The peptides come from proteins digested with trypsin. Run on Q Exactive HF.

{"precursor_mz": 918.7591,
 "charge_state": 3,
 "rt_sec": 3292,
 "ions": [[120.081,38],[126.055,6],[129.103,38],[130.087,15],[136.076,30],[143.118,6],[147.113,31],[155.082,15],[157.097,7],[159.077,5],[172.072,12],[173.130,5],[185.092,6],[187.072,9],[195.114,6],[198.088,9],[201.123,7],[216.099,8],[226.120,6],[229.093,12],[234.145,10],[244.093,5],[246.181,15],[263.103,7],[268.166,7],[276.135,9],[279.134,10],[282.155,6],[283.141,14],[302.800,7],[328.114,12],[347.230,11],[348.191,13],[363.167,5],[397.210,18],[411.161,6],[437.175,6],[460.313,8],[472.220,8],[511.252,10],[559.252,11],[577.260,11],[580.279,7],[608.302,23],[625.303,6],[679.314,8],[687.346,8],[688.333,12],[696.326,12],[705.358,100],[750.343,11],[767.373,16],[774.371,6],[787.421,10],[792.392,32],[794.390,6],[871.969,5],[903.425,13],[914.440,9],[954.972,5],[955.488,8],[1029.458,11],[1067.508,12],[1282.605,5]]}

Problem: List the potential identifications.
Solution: {"PGIEGGNAAFDSGGEGTGLFQSPPYNSK": "high, 99%"}

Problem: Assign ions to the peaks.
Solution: 147.113 y1 | 234.145 y2 | 348.191 y3 | 608.302 y5 | 705.358 y6 | 792.392 y7 | 1067.508 y9 | 155.082 b2 | 268.166 b3 | 397.210 b4 | 511.252 b6 | 625.303 b7 | 696.326 b8 | 767.373 b9 | 914.440 b10 | 1029.458 b11 | 129.103 y1-H2O | 130.087 y1-NH3 | 687.346 y6-H2O | 688.333 y6-NH3 | 774.371 y7-H2O | 903.425 y8-NH3 | 679.314 b8-NH3 | 750.343 b9-NH3 | 157.097 internal SP-CO | 159.077 internal GT | 172.072 internal GN | 185.092 internal SP | 187.072 internal EG | 195.114 internal PP | 198.088 internal QS-H2O | 216.099 internal QS | 229.093 internal GGN | 244.093 internal EGG | 263.103 internal FD | 276.135 internal FQ | 363.167 internal FQS | 472.220 internal PPYN | 559.252 internal PPYNS | 120.081 F immonium | 136.076 Y immonium

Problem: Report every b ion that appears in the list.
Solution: b2, b3, b4, b6, b7, b8, b9, b10 and b11.

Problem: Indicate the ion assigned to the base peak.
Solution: You are looking at y6 at m/z 705.358, which corresponds to the last 6 residues (PPYNSK), charge 1+.

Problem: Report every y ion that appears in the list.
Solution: y1, y2, y3, y5, y6, y7 and y9.

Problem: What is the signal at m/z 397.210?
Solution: At m/z 397.210: b4, corresponding to the first 4 residues (PGIE), charge 1+.